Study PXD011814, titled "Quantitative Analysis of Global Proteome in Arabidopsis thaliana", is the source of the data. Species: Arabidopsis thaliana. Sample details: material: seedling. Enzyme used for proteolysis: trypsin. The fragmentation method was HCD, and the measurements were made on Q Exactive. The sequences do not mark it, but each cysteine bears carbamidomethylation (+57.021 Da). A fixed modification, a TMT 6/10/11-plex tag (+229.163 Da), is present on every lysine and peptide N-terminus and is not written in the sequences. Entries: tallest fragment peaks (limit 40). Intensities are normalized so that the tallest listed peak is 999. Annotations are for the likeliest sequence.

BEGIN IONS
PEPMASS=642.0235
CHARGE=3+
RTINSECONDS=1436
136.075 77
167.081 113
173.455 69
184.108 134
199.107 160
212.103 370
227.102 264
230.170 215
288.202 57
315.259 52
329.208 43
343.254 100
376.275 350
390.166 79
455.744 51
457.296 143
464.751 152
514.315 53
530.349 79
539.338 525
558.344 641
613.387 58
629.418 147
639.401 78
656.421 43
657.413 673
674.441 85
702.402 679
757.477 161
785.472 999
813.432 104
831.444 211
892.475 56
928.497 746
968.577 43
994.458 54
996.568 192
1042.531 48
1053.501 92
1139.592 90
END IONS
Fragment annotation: 376.275 is y(1) +K, 539.338 is y(2) +Y, 702.402 is y(3) +Y, 831.444 is y(4) +E, 928.497 is y(5) +P, 464.751 is y(5)^2, 1042.531 is y(6) +N, 1139.592 is y(7) +P, 343.254 is b(1) +I, 457.296 is b(2) +N, 558.344 is b(3) +T, 657.413 is b(4) +V, 785.472 is b(5) +Q, 996.568 is b(7) +PN, 813.432 is y(4)-H2O, 455.744 is y(5)-H2O^2, 639.401 is b(4)-H2O, 315.259 is a(1), 530.349 is a(3), 629.418 is a(4), 757.477 is a(5), 968.577 is a(7), 184.108 is PN-CO internal, 199.107 is PE-CO internal, 212.103 is PN internal, 227.102 is PE internal, 390.166 is PEY internal, 136.075 is imm Y, 230.170 is tag ion
Possible identities:
* INTVQPNPEYYK (0.99)
Modified residues: only the fixed ones
Elemental formula: C83[13C]8H140N18[15N]2O25
Calculated monoisotopic mass: 1923.0508 Da
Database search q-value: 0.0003
Order not shown by the fragments: none